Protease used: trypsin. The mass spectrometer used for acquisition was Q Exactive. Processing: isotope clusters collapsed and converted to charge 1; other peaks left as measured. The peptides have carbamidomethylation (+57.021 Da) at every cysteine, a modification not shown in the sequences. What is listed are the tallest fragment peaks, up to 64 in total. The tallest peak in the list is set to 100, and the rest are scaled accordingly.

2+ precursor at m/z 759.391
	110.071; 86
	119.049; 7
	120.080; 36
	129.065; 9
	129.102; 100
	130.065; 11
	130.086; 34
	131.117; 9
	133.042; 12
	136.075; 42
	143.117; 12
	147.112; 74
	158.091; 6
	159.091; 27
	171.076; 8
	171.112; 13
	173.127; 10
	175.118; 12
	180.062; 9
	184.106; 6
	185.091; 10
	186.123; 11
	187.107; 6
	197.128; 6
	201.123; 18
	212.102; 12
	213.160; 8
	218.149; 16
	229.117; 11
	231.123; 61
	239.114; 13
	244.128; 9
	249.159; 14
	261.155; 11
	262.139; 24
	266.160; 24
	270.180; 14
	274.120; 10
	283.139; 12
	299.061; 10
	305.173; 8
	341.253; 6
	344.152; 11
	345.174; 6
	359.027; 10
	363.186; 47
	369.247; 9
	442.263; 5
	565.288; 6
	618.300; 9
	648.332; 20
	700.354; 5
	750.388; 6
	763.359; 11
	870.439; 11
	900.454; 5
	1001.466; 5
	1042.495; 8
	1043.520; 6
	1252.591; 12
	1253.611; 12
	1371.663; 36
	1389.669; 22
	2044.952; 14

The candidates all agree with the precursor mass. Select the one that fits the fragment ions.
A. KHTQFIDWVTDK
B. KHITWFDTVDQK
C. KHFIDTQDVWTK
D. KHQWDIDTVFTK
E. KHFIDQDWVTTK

Candidate A.

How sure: confident
Peak assignments: 147.112 (y1); 262.139 (y2); 363.186 (y3); 648.332 (y5); 763.359 (y6); 1389.669 (y11); 266.160 (b2); 870.439 (b7); 1371.663 (b11); 129.102 (y1-H2O); 130.086 (y1-NH3); 244.128 (y2-H2O); 345.174 (y3-H2O); 618.300 (y10-NH3(2+)); 750.388 (prec-H2O(2+)); 173.127 (int VT-CO); 201.123 (int VT); 229.117 (int ID); 239.114 (int HT); 110.071 (immonium H); 120.080 (immonium F); 159.091 (immonium W)